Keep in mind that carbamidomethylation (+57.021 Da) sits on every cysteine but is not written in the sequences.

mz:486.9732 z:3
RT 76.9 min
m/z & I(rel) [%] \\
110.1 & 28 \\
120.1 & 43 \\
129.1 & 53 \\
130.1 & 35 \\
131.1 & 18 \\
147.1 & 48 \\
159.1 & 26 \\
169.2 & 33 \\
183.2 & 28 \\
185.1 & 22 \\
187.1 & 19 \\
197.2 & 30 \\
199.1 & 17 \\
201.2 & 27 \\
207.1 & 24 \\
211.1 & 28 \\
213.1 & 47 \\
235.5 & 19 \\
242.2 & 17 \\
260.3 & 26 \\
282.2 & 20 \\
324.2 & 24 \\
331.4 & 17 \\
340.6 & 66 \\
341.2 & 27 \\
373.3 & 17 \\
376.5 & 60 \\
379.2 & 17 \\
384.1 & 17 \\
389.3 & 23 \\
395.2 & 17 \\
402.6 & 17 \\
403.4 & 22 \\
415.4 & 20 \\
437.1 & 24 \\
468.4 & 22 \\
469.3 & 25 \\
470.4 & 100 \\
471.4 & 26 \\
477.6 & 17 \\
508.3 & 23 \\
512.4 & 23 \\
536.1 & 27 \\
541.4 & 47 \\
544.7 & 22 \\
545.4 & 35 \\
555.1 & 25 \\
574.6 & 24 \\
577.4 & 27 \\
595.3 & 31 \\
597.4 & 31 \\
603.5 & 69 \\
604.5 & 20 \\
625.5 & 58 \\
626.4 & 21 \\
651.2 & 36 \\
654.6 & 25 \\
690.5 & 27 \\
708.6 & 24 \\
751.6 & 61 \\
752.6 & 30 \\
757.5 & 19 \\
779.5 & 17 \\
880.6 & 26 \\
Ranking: {"ASLVHSLPLAPLLK": "confident"}
Formula: C69H119N17O17
Calculated mass: 1457.8970 Da
Precursor error: +0.5 ppm
Share of listed intensity explained: 39%
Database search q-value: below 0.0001
Protein: Tetratricopeptide repeat-containing protein (TGME49_286260, S8F8F6)
Position in protein: 370-383
Marked peaks: Imm-H (110.1) | y1-H2O (129.1) | y1 (147.1) | b2 (159.1) | y3++ (187.1) | y2-H2O (242.2) | y2 (260.3) | y3 (373.3) | y7++ (376.5) | b8++ (403.4) | y4 (470.4) | y4 isotope (471.4) | b5 (508.3) | y5 (541.4) | b6-H2O (577.4) | b6 (595.3) | y12++ (651.2) | y6 (654.6) | b7 (708.6) | y7 (751.6) | y7 isotope (752.6)

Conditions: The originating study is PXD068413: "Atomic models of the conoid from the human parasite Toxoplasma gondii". This one is from Toxoplasma gondii. Digestion was done with trypsin. Data acquired on Orbitrap Eclipse. Low-resolution MS/MS; allow 0.5 m/z on fragment masses.